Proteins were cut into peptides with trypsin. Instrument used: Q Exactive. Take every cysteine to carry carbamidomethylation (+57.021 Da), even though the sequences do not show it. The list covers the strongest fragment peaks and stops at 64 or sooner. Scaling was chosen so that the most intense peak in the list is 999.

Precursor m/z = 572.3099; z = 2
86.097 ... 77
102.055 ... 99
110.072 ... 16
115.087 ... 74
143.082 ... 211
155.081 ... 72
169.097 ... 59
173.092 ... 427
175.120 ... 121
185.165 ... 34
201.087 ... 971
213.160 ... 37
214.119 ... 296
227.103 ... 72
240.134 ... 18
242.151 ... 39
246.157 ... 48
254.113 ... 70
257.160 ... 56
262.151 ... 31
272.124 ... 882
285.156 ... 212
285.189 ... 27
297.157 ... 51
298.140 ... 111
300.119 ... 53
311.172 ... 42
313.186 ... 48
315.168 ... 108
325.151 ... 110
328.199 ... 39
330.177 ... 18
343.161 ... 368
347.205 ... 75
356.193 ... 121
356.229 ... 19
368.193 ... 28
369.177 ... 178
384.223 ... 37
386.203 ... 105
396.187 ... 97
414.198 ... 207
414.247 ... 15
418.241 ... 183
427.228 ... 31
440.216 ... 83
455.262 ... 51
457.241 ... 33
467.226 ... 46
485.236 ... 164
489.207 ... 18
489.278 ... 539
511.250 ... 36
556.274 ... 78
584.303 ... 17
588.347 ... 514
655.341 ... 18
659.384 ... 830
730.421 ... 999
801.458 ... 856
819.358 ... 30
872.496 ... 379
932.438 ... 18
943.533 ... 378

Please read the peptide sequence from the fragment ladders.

The neutral mass calculated from the precursor m/z 572.3099 and charge 2+ is 1142.605 Da.

For the y series, read from the C-terminus and start from water plus a proton (19.018):
y1 175.120: +156.102 = R
y2 246.157: +71.037 = A
y3 347.205: +101.048 = T
y4 418.241: +71.036 = A
y5 489.278: +71.037 = A
y6 588.347: +99.069 = V
y7 659.384: +71.037 = A
y8 730.421: +71.037 = A
y9 801.458: +71.037 = A
y10 872.496: +71.038 = A
y11 943.533: +71.037 = A
How far from the last y ion to MH+? 200.08 = a gap that may be A + E (this step gives no order)

Take a proton (1.007) as the start and read the b series from the N-terminus:
b2 201.087: +200.080 = a gap that may be A + E (this step gives no order)
b3 272.124: +71.037 = A
b4 343.161: +71.037 = A
b5 414.198: +71.037 = A
b6 485.236: +71.038 = A
b7 556.274: +71.038 = A
b8 655.341: +99.067 = V

Combined: <gap 200.080>AAAAAVAATAR. These steps give only the mass of each gap.

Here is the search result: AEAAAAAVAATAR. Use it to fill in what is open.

- AE: calculated 200.080, observed 200.080
Calculated mass 1142.604 Da; observed 1142.605 Da.

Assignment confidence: confident, 99%
Ions assigned: y1 +R = 175.120; y2 +A = 246.157; y3 +T = 347.205; y4 +A = 418.241; y5 +A = 489.278; y6 +V = 588.347; y7 +A = 659.384; y8 +A = 730.421; y9 +A = 801.458; y10 +A = 872.496; y11 +A = 943.533; b2 +AE = 201.087; b3 +A = 272.124; b4 +A = 343.161; b5 +A = 414.198; b6 +A = 485.236; b7 +A = 556.274; b8 +V = 655.341; y3-NH3 = 330.177; b3-H2O = 254.113; b4-H2O = 325.151; b5-H2O = 396.187; b6-H2O = 467.226; a2 = 173.092; a4 = 315.168; a5 = 386.203; a6 = 457.241; int(AA-CO) = 115.087; int(AA) = 143.082; int(AAA) = 214.119; int(AAV) = 242.151; int(AAAA) = 285.156; int(AAAV) = 313.186; Imm-E = 102.055